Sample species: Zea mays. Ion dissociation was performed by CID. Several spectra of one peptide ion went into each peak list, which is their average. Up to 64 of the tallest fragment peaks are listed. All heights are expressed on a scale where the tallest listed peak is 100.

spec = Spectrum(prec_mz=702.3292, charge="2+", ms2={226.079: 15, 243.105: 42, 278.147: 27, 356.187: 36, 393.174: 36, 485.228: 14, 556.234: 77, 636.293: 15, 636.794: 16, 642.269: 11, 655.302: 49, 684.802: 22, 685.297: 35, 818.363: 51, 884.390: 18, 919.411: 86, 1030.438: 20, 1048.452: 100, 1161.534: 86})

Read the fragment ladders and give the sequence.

Precursor record: m/z 702.3292 | charge 2+ | neutral mass 1402.644 Da.

From a start of water plus a proton (19.018), the y ions read from the C-terminal end:
y2 278.147: +259.129 = possibly C + R, or K + M (order not shown)
y3 393.174: +115.027 = maybe D
y4 556.234: +163.060 = Y
y5 655.302: +99.068 = V
y6 818.363: +163.061 = Y
y7 919.411: +101.048 = T
y8 1048.452: +129.041 = E
y9 1161.534: +113.082 = L/I
From the end of the y ladder to the whole peptide (MH+): 242.12 = possibly E + L/I, or N + Q (order not shown)

Beginning at a proton (1.007), read the b ions from the N-terminus:
b2 243.105: +242.098 = possibly N + Q (order not shown)
b3 356.187: +113.082 = L/I
b4 485.228: +129.041 = E

That gives [242.098]LETYVY[115.027][259.129]; these steps do not settle the rest. Mass does not tell L from I, so L stands for either.

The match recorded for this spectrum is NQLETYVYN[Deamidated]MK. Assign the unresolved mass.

Gap 242.098 -> NQ (242.102)
Gap 115.027 -> N[Deamidated] (115.027)
Gap 259.129 -> MK (259.135)
Total: 1402.644 Da calculated, 1402.644 Da from the precursor.

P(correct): 0.99
Explained peaks:
y2	278.15
y3	393.17
y4	556.23
y5	655.30
y6	818.36
y7	919.41
y8	1048.45
y9	1161.53
b2	243.11
b3	356.19
b4	485.23
y8-H2O	1030.44
y10-H2O++	636.29
b2-NH3	226.08
y10-H2O++ isotope	636.79